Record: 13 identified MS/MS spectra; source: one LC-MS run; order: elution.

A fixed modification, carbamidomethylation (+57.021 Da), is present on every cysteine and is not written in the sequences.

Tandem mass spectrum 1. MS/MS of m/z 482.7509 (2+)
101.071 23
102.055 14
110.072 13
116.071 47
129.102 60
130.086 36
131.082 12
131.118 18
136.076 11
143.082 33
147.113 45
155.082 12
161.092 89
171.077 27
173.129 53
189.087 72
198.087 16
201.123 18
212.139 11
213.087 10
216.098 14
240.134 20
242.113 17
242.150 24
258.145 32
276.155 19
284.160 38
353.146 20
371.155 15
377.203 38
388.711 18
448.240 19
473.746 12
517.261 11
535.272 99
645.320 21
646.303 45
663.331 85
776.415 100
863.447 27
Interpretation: TSLQSATEK, confident, 99%
Mods: none; Calculated monoisotopic mass: 963.4873 Da
Fragment matches: 101.07 -> immonium Q | 102.06 -> immonium E | 129.10 -> y1-H2O | 130.09 -> y1-NH3 | 147.11 -> y1 | 161.09 -> a2 | 171.08 -> b2-H2O | 173.13 -> SL-CO internal | 189.09 -> b2 | 198.09 -> QS-H2O internal | 201.12 -> SL internal | 216.10 -> QS internal | 242.15 -> LQ internal | 258.15 -> y2-H2O | 276.16 -> y2 | 284.16 -> b3-H2O | 377.20 -> y3 | 388.71 -> y7^2 | 448.24 -> y4 | 473.75 -> prec-H2O^2 | 517.26 -> b5 | 535.27 -> y5 | 645.32 -> y6-H2O | 646.30 -> y6-NH3 | 663.33 -> y6 | 776.42 -> y7 | 863.45 -> y8

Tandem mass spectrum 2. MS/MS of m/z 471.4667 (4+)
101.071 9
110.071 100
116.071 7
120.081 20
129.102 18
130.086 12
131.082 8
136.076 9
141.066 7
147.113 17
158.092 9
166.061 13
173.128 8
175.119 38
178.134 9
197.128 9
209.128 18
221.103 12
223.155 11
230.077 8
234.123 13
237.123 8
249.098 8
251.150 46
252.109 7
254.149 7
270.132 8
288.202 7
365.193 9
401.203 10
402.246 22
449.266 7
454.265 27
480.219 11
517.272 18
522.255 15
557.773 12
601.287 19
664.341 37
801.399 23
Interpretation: LHNDSDSANQHFDNLR, confident, 99%
Mods: none; Calculated monoisotopic mass: 1881.8354 Da; Source protein: Vinculin (Bma-deb-1, A0A0K0JS71); Protein's organism: Brugia malayi
Fragment matches: 101.07 -> immonium Q | 110.07 -> immonium H | 120.08 -> immonium F | 158.09 -> y1-NH3 | 175.12 -> y1 | 223.16 -> a2 | 230.08 -> ND internal | 251.15 -> b2 | 252.11 -> HN internal | 288.20 -> y2 | 365.19 -> b3 | 401.20 -> y6^2 | 402.25 -> y3 | 480.22 -> b4 | 517.27 -> y4 | 522.26 -> y8^2 | 557.77 -> y9^2 | 601.29 -> y10^2 | 664.34 -> y5 | 801.40 -> y6

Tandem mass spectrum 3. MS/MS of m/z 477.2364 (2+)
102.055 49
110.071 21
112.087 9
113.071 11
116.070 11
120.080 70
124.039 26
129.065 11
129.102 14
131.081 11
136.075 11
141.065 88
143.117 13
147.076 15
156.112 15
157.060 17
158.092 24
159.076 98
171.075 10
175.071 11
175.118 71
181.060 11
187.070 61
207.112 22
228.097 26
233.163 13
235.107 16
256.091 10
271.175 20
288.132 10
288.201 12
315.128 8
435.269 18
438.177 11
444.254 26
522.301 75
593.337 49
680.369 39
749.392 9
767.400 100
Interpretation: GESSASFLR, confident, 99%
Mods: none; Calculated monoisotopic mass: 952.4614 Da
Fragment matches: 102.06 -> immonium E | 112.09 -> immonium R-NH3 | 120.08 -> immonium F | 147.08 -> SS-CO internal | 157.06 -> SS-H2O internal | 158.09 -> y1-NH3 | 159.08 -> a2 | 175.07 -> SS internal | 175.12 -> y1 | 187.07 -> b2 | 207.11 -> SF-CO internal | 235.11 -> SF internal | 256.09 -> b3-H2O | 271.18 -> y2-NH3 | 288.20 -> y2 | 435.27 -> y3 | 522.30 -> y4 | 593.34 -> y5 | 680.37 -> y6 | 749.39 -> y7-H2O | 767.40 -> y7

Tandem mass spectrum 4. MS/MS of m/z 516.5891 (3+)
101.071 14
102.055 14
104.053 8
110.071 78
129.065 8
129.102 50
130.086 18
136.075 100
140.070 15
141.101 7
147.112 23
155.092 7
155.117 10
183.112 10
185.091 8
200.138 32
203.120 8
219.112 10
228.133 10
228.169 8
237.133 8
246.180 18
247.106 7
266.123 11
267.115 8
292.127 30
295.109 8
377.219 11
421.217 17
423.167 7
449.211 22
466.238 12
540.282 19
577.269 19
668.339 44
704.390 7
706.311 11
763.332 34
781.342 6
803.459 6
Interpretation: ETVHQEGVGAYMVK, fairly confident, 90%
Mods: none; Calculated monoisotopic mass: 1546.7450 Da
Fragment matches: 101.07 -> immonium Q | 102.06 -> a1 | 104.05 -> immonium M | 110.07 -> immonium H | 129.07 -> GA internal | 129.10 -> y1-H2O | 130.09 -> y1-NH3 | 136.08 -> immonium Y | 147.11 -> y1 | 228.13 -> VGA internal | 228.17 -> y2-H2O | 237.13 -> VH internal | 246.18 -> y2 | 266.12 -> HQ internal | 267.12 -> YM-CO internal | 292.13 -> GAY internal | 295.11 -> YM internal | 377.22 -> y3 | 423.17 -> GAYM internal | 449.21 -> b4-H2O | 466.24 -> TVHQ internal | 540.28 -> y4 | 577.27 -> b5-H2O | 668.34 -> y6 | 706.31 -> b6-H2O | 763.33 -> b7-H2O | 781.34 -> b7

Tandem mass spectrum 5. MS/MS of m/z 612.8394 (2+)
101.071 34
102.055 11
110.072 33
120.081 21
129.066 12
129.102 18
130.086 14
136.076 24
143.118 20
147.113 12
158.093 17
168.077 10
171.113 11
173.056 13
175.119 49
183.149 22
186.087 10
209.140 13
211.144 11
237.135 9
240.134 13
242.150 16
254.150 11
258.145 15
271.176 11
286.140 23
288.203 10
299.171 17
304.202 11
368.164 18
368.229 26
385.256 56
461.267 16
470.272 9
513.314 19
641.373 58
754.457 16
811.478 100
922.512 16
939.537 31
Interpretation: DGLQGIQQPLR, confident, 99%
Mods: none; Calculated monoisotopic mass: 1223.6622 Da; Source protein: PID domain-containing protein (Bm7926, A0A4E9FCV7); Protein's organism: Brugia malayi
Fragment matches: 101.07 -> immonium Q | 143.12 -> GL-CO internal | 158.09 -> y1-NH3 | 171.11 -> GL internal | 173.06 -> b2 | 175.12 -> y1 | 183.15 -> PL-CO internal | 186.09 -> QG internal | 211.14 -> PL internal | 242.15 -> LQ internal | 258.15 -> a3 | 271.18 -> y2-NH3 | 286.14 -> b3 | 288.20 -> y2 | 299.17 -> GLQ internal | 368.23 -> y3-NH3 | 385.26 -> y3 | 470.27 -> y8^2 | 513.31 -> y4 | 641.37 -> y5 | 754.46 -> y6 | 811.48 -> y7 | 922.51 -> y8-NH3 | 939.54 -> y8

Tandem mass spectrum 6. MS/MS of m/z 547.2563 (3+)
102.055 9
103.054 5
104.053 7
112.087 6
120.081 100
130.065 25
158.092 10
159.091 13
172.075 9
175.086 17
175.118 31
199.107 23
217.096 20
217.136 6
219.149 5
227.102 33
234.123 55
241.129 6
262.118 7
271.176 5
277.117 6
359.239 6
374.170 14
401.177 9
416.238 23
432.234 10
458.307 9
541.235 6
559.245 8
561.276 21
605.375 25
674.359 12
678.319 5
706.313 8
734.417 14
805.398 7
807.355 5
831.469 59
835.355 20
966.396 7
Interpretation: REDGTFEMIEAWR, confident, 99%
Mods: none; Calculated monoisotopic mass: 1638.7460 Da; Source protein: Glutamate dehydrogenase (bma-gdh-1.2, A0A0K0JY49); Protein's organism: Brugia malayi
Fragment matches: 102.06 -> immonium E | 104.05 -> immonium M | 112.09 -> immonium R-NH3 | 120.08 -> immonium F | 158.09 -> y1-NH3 | 159.09 -> immonium W | 175.12 -> y1 | 277.12 -> FE internal | 401.18 -> b3 | 432.23 -> y3 | 541.24 -> b5-H2O | 559.25 -> b5 | 561.28 -> y4 | 674.36 -> y5 | 678.32 -> a6 | 706.31 -> b6 | 805.40 -> y6 | 807.36 -> a7 | 835.36 -> b7 | 966.40 -> b8
Likely co-fragmented peptide: NFPEFVALR, 2+, precursor 546.80. Ions: 262.12 -> b2 | 359.24 -> y3 | 458.31 -> y4 | 605.38 -> y5 | 734.42 -> y6 | 831.47 -> y7

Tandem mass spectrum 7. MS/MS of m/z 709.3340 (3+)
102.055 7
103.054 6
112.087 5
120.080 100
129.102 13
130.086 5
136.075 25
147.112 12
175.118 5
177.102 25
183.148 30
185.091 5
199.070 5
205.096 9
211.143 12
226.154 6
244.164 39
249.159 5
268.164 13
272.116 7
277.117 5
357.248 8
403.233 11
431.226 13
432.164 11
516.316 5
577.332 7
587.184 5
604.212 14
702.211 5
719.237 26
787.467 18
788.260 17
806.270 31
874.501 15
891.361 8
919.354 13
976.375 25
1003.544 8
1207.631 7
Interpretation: RCDGDDSIGFESPIGYIPK, confident, 99%
Mods: only the fixed ones; Calculated monoisotopic mass: 2124.9786 Da; Source protein: Phosphoenolpyruvate carboxykinase [GTP] (bma-pck-1, A0A0J9XT10); Protein's organism: Brugia malayi
Fragment matches: 102.06 -> immonium E | 112.09 -> immonium R-NH3 | 120.08 -> immonium F | 129.10 -> y1-H2O | 130.09 -> y1-NH3 | 136.08 -> immonium Y | 147.11 -> y1 | 177.10 -> GF-CO internal | 183.15 -> PI-CO internal | 185.09 -> SP internal | 205.10 -> GF internal | 211.14 -> PI internal | 226.15 -> y2-H2O | 244.16 -> y2 | 268.16 -> PIG internal | 277.12 -> FE internal | 357.25 -> y3 | 431.23 -> PIGY internal | 432.16 -> b3 | 577.33 -> y5 | 587.18 -> b5-NH3 | 604.21 -> b5 | 702.21 -> b6-NH3 | 719.24 -> b6 | 787.47 -> y7 | 788.26 -> b7-H2O | 806.27 -> b7 | 874.50 -> y8 | 891.36 -> a8 | 919.35 -> b8 | 976.38 -> b9 | 1003.54 -> y9 | 1207.63 -> y11

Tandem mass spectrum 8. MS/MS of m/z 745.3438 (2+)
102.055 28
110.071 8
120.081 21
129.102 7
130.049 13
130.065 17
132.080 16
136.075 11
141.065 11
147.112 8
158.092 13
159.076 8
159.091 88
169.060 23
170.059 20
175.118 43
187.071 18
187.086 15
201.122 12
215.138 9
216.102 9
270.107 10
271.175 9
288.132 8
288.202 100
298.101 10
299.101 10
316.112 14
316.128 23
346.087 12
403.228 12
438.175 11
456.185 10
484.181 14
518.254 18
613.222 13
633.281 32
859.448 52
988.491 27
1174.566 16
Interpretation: EGEWEIIDDDLR, confident, 99%
Mods: none; Calculated monoisotopic mass: 1488.6733 Da
Fragment matches: 102.06 -> a1 | 158.09 -> y1-NH3 | 159.08 -> a2 | 159.09 -> immonium W | 169.06 -> b2-H2O | 175.12 -> y1 | 187.07 -> b2 | 271.18 -> y2-NH3 | 288.13 -> EW-CO internal | 288.20 -> y2 | 298.10 -> b3-H2O | 316.11 -> b3 | 316.13 -> EW internal | 346.09 -> DDD internal | 403.23 -> y3 | 484.18 -> b4-H2O | 518.25 -> y4 | 613.22 -> b5-H2O | 633.28 -> y5 | 859.45 -> y7 | 988.49 -> y8 | 1174.57 -> y9

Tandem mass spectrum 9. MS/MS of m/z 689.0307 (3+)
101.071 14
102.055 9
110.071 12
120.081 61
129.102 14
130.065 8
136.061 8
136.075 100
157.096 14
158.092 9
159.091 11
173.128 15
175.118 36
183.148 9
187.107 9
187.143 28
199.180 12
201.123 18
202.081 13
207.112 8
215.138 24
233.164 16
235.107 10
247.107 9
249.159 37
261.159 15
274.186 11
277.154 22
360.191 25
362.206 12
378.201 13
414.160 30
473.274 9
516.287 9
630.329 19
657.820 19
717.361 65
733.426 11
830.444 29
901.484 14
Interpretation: LYTIFLPSNDALSNNQVR, confident, 99%
Mods: none; Calculated monoisotopic mass: 2064.0640 Da
Fragment matches: 101.07 -> immonium Q | 120.08 -> immonium F | 136.08 -> immonium Y | 158.09 -> y1-NH3 | 173.13 -> LS-CO internal | 175.12 -> y1 | 187.14 -> TI-CO internal | 201.12 -> LS internal | 202.08 -> SN internal | 215.14 -> TI internal | 233.16 -> IF-CO internal | 249.16 -> a2 | 261.16 -> IF internal | 274.19 -> y2 | 277.15 -> b2 | 360.19 -> b3-H2O | 362.21 -> TIF internal | 378.20 -> b3 | 414.16 -> PSND internal | 473.27 -> b4-H2O | 516.29 -> y4 | 630.33 -> y5 | 657.82 -> y12^2 | 717.36 -> y6 | 733.43 -> b6-H2O | 830.44 -> y7 | 901.48 -> y8

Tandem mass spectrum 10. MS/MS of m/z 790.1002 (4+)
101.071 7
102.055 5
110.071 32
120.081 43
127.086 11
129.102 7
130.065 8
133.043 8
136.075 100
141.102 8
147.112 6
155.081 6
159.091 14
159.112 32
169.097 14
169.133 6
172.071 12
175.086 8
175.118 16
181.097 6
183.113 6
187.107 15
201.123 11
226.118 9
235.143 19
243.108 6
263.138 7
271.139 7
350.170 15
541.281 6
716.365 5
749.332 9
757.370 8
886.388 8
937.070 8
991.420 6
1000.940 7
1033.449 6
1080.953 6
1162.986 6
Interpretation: SVYVGNVDYCSTAEELEAHFHGCGSVNR, fairly confident, 90%
Mods: only the fixed ones; Calculated monoisotopic mass: 3156.3665 Da; Source protein: RRM domain-containing protein (Bm2265, A0A4E9FHQ5); Protein's organism: Brugia malayi
Fragment matches: 102.06 -> immonium E | 110.07 -> immonium H | 120.08 -> immonium F | 133.04 -> immonium C(cam) | 136.08 -> immonium Y | 159.11 -> a2 | 169.10 -> b2-H2O | 172.07 -> GN internal | 175.12 -> y1 | 187.11 -> b2 | 235.14 -> VY-CO internal | 263.14 -> VY internal | 271.14 -> VGN internal | 350.17 -> b3 | 749.33 -> y7 | 886.39 -> y8 | 1000.94 -> y18^2 | 1033.45 -> y9 | 1080.95 -> y19^2

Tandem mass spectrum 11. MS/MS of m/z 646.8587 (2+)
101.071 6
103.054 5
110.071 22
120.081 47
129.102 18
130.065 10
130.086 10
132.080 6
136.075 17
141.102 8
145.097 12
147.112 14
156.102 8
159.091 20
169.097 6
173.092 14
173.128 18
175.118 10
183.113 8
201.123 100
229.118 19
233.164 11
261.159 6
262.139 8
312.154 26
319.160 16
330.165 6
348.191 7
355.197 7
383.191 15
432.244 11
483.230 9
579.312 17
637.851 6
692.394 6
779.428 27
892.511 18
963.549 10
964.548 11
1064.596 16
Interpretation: DLTALSIFLGDK, confident, 99%
Mods: none; Calculated monoisotopic mass: 1291.7024 Da; Source protein: Bm6893, isoform b (Bm6893, A0A1P6CAI8); Protein's organism: Brugia malayi
Fragment matches: 120.08 -> immonium F | 129.10 -> y1-H2O | 130.09 -> y1-NH3 | 145.10 -> TA-CO internal | 147.11 -> y1 | 173.09 -> TA internal | 201.12 -> a2 | 229.12 -> b2 | 233.16 -> IF-CO internal | 261.16 -> IF internal | 262.14 -> y2 | 312.15 -> b3-H2O | 319.16 -> y3 | 330.17 -> b3 | 348.19 -> SIF internal | 383.19 -> b4-H2O | 432.24 -> y4 | 579.31 -> y5 | 637.85 -> prec-H2O^2 | 692.39 -> y6 | 779.43 -> y7 | 892.51 -> y8 | 963.55 -> y9 | 964.55 -> y9 iso1 | 1064.60 -> y10

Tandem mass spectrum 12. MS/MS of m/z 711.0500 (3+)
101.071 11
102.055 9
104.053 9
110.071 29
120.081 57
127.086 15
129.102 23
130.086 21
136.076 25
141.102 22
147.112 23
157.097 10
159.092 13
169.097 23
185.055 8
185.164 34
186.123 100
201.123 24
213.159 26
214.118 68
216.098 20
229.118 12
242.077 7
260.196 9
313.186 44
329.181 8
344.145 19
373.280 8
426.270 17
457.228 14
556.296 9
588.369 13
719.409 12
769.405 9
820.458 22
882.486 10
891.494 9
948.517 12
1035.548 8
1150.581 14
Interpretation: NVVIVEDIVDSGATMSQLLK, confident, 99%
Mods: none; Calculated monoisotopic mass: 2130.1242 Da; Source protein: Hypoxanthine phosphoribosyltransferase (bma-hprt-1, A0A0H5S2S1); Protein's organism: Brugia malayi
Fragment matches: 101.07 -> immonium Q | 102.06 -> immonium E | 104.05 -> immonium M | 129.10 -> y1-H2O | 130.09 -> y1-NH3 | 147.11 -> y1 | 185.16 -> VI-CO internal | 186.12 -> a2 | 201.12 -> VE-CO internal | 213.16 -> VI internal | 214.12 -> b2 | 216.10 -> SQ internal | 229.12 -> VE internal | 260.20 -> y2 | 313.19 -> b3 | 329.18 -> SQL internal | 344.15 -> VED internal | 373.28 -> y3 | 426.27 -> b4 | 457.23 -> IVED internal | 588.37 -> y5 | 719.41 -> y6 | 769.41 -> b7 | 820.46 -> y7 | 882.49 -> b8 | 891.49 -> y8 | 948.52 -> y9 | 1035.55 -> y10 | 1150.58 -> y11

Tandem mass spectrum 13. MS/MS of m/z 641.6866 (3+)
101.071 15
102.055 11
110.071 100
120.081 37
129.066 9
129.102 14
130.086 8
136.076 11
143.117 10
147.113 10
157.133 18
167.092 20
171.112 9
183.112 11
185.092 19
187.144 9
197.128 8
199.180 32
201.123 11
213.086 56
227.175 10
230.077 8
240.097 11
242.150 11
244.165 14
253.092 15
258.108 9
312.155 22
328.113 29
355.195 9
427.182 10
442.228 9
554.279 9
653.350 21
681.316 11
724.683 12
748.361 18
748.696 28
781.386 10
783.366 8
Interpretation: QLAELEQAVIDNLLEPK, fairly confident, 90%
Mods: none; Calculated monoisotopic mass: 1922.0361 Da
Fragment matches: 101.07 -> a1 | 102.06 -> immonium E | 129.10 -> y1-H2O | 130.09 -> y1-NH3 | 147.11 -> y1 | 242.15 -> b2 | 244.17 -> y2 | 355.20 -> y3-H2O | 442.23 -> b4

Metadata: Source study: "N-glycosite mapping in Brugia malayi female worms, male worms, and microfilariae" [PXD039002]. The material is from Brugia malayi. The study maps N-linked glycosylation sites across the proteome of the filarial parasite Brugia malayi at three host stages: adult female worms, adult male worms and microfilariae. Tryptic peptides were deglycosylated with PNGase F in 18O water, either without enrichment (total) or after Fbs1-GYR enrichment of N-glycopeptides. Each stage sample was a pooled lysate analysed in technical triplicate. Sample conditions: material: microfilariae; time: microfilariae; treatment: PNGase F deglycosylation in 18O water; extract: total tryptic peptides (no enrichment). Cleaved with trypsin. Fragmentation was carried out by HCD, with Q Exactive as the instrument.